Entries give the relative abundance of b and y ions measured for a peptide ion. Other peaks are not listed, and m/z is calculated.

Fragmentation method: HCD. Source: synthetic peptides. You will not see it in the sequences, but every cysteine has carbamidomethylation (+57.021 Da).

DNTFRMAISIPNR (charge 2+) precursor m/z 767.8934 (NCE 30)
    (175.119, 18) = y1
    (230.077, 6) = b2
    (331.125, 2) = b3
    (386.215, 15) = y3
    (499.299, 2) = y4
    (586.331, 8) = y5
    (634.294, 2) = b5
    (699.415, 6) = y6
    (710.380, 100) = y12^2
    (770.452, 7) = y7
    (901.492, 12) = y8
    (949.456, 2) = b8
    (1036.488, 8) = b9
    (1149.572, 18) = b10
    (1360.668, 6) = b12

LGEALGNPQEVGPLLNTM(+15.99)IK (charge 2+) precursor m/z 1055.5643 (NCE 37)
    (147.113, 31) = y1
    (171.113, 60) = b2
    (260.197, 20) = y2
    (300.155, 81) = b3
    (371.193, 100) = b4
    (407.232, 38) = y3
    (484.277, 10) = b5
    (508.280, 44) = y4
    (541.298, 45) = b6
    (622.323, 65) = y5
    (655.341, 13) = b7
    (728.397, 8) = y13^2
    (735.407, 48) = y6
    (945.544, 42) = y8
    (1002.565, 88) = y9
    (1101.634, 21) = y10
    (1230.676, 18) = y11
    (1455.788, 21) = y13

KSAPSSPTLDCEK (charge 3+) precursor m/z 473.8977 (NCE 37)
    (147.113, 24) = y1
    (192.616, 1) = b4^2
    (216.134, 7) = b2
    (276.155, 23) = y2
    (287.171, 25) = b3
    (332.652, 2) = y5^2
    (384.224, 4) = b4
    (431.702, 24) = y7^2
    (435.240, 5) = b9^2
    (436.186, 85) = y3
    (471.256, 17) = b5
    (551.213, 100) = y4
    (558.288, 45) = b6
    (646.295, 6) = y12^2
    (655.341, 1) = b7
    (664.297, 80) = y5
    (756.389, 6) = b8
    (765.345, 76) = y6
    (862.398, 23) = y7
    (949.430, 1) = y8
    (1036.462, 1) = y9

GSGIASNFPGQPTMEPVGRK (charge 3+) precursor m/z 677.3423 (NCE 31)
    (145.061, 4) = b2
    (147.113, 15) = y1
    (202.082, 14) = b3
    (278.682, 6) = y5^2
    (315.166, 14) = b4
    (360.235, 8) = y3
    (386.203, 10) = b5
    (459.247, 6) = y8^2
    (507.774, 24) = y9^2
    (556.357, 45) = y5
    (587.278, 7) = b7
    (600.314, 8) = y11^2
    (648.840, 100) = y12^2
    (685.399, 10) = y6
    (722.374, 30) = y13^2
    (779.396, 16) = y14^2
    (816.440, 14) = y7
    (822.912, 27) = y15^2
    (858.430, 55) = y16^2
    (917.487, 11) = y8
    (1014.540, 84) = y9
    (1142.599, 7) = y10
    (1199.620, 12) = y11
    (1296.673, 33) = y12

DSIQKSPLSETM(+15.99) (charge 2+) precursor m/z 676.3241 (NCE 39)
    (166.053, 100) = y1
    (203.066, 9) = b2
    (267.101, 66) = y2
    (316.150, 8) = b3
    (444.209, 8) = b4
    (483.176, 5) = y4
    (572.304, 3) = b5
    (659.336, 21) = b6
    (693.312, 6) = y6
    (869.473, 3) = b8

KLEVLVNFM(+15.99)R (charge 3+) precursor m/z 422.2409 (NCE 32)
    (175.119, 44) = y1
    (235.115, 9) = y3^2
    (242.186, 13) = b2
    (322.154, 14) = y2
    (371.229, 23) = b3
    (469.223, 43) = y3
    (470.297, 90) = b4
    (583.266, 88) = y4
    (583.381, 100) = b5
    (682.334, 11) = y5
    (682.450, 12) = b6

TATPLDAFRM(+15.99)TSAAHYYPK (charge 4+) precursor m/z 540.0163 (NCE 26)
    (147.113, 3) = y1
    (173.092, 31) = b2
    (244.166, 10) = y2
    (274.140, 9) = b3
    (354.179, 2) = y5^2
    (407.229, 1) = y3
    (425.216, 1) = y7^2
    (487.259, 1) = b9^2
    (519.256, 1) = y9^2
    (520.254, 7) = y13^3
    (558.596, 4) = y14^3
    (570.292, 4) = y4
    (596.291, 12) = y15^3
    (628.642, 100) = y16^3
    (662.324, 60) = y17^3
    (670.824, 1) = y11^2
    (686.003, 3) = y18^3
    (707.351, 3) = y5
    (744.359, 3) = y12^2
    (779.877, 3) = y13^2
    (837.391, 18) = y14^2
    (849.425, 2) = y7
    (893.933, 9) = y15^2
    (942.459, 2) = y16^2

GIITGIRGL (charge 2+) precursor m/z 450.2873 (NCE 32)
    (132.102, 2) = y1
    (171.113, 13) = b2
    (189.123, 1) = y2
    (284.197, 4) = b3
    (308.692, 1) = y6^2
    (345.224, 3) = y3
    (356.229, 2) = b7^2
    (365.235, 1) = y7^2
    (385.245, 2) = b4
    (442.266, 1) = b5
    (458.309, 5) = y4
    (515.330, 48) = y5
    (616.378, 100) = y6
    (711.451, 5) = b7
    (729.462, 46) = y7
    (768.473, 1) = b8

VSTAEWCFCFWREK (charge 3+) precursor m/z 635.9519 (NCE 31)
    (147.113, 8) = y1
    (187.108, 35) = b2
    (432.257, 20) = y3
    (463.221, 1) = y6^2
    (536.755, 5) = y7^2
    (616.771, 25) = y8^2
    (618.336, 20) = y4
    (709.810, 78) = y9^2
    (765.404, 13) = y5
    (774.332, 62) = y10^2
    (809.850, 65) = y11^2
    (860.374, 90) = y12^2
    (903.890, 100) = y13^2
    (925.435, 28) = y6
    (1072.503, 27) = y7
    (1232.534, 26) = y8
    (1418.613, 10) = y9
    (1547.656, 3) = y10

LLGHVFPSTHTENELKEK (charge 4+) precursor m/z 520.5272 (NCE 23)
    (147.113, 4) = y1
    (227.175, 13) = b2
    (259.171, 9) = y4^2
    (260.666, 2) = b5^2
    (276.155, 1) = y2
    (334.200, 6) = b6^2
    (376.528, 4) = y9^3
    (380.714, 1) = y6^2
    (382.726, 1) = b7^2
    (404.250, 3) = y3
    (410.210, 1) = y10^3
    (421.256, 6) = b4
    (471.572, 20) = y12^3
    (495.759, 7) = y8^2
    (517.334, 3) = y4
    (520.595, 48) = y13^3
    (521.591, 2) = b14^3
    (545.296, 1) = b10^2
    (564.288, 7) = y9^2
    (595.819, 1) = b11^2
    (599.304, 13) = y15^3
    (614.812, 5) = y10^2
    (618.311, 100) = y16^3
    (644.999, 7) = b17^3
    (656.006, 63) = y17^3
    (658.328, 8) = y11^2
    (667.393, 9) = b6
    (706.854, 60) = y12^2
    (717.362, 4) = b13^2
    (760.420, 2) = y6
    (780.389, 12) = y13^2
    (781.884, 13) = b14^2
    (829.923, 10) = y14^2